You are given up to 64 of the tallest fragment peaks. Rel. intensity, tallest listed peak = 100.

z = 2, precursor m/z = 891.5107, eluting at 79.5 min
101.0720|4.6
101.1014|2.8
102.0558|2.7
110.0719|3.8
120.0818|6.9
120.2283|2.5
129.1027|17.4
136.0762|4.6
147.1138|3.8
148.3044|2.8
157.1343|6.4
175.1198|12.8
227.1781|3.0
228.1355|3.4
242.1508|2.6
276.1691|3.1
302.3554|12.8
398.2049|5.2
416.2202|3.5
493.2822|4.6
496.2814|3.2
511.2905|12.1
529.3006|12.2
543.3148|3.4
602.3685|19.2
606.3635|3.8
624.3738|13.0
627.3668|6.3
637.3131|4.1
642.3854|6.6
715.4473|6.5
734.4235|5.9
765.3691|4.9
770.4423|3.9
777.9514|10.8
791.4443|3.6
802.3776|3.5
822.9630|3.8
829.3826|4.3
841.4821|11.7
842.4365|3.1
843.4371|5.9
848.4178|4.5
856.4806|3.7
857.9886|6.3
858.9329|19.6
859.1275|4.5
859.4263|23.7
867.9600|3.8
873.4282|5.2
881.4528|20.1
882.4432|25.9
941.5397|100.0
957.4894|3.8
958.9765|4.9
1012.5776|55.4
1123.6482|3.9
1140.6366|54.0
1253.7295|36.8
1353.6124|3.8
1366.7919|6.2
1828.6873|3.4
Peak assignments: 175.1198 -> y1 +R | 276.1691 -> y2 +T | 602.3685 -> y5 +PTK | 715.4473 -> y6 +L | 941.5397 -> y8 +PE | 1012.5776 -> y9 +A | 1140.6366 -> y10 +Q | 1253.7295 -> y11 +L | 627.3668 -> y11^2 | 1366.7919 -> y12 +L | 734.4235 -> y13^2 +T | 777.9514 -> y14^2 +S | 228.1355 -> b3 +GAV | 416.2202 -> b5 +ST | 529.3006 -> b6 +L | 642.3854 -> b7 +L | 770.4423 -> b8 +Q | 841.4821 -> b9 +A | 398.2049 -> b5-18 | 511.2905 -> b6-18 | 624.3738 -> b7-18 | 101.0720 -> a2 | 227.1781 -> internal LL | 242.1508 -> internal LQ | 102.0558 -> immonium E
Best match: GAVSTLLQAPELPTKTR
Confidence: confident
Modifications: none | Calculated monoisotopic mass: 1781.0047 Da | Mass error: +1.2 ppm | Explained intensity: 62% | Source protein: Tyrosine-protein kinase ABL1 (ABL1, P00519) | Position in protein: 517-533 | Species: Homo sapiens | Precursor neutral mass: 1781.007 Da | Order taken from the database: G1-V3, P10-E11, P13-K15

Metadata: The sample material stems from Homo sapiens. Conditions of this sample: material: cultured breast cancer cells; fraction: 01. Peptides were generated by digestion with trypsin. The method of fragmentation was HCD.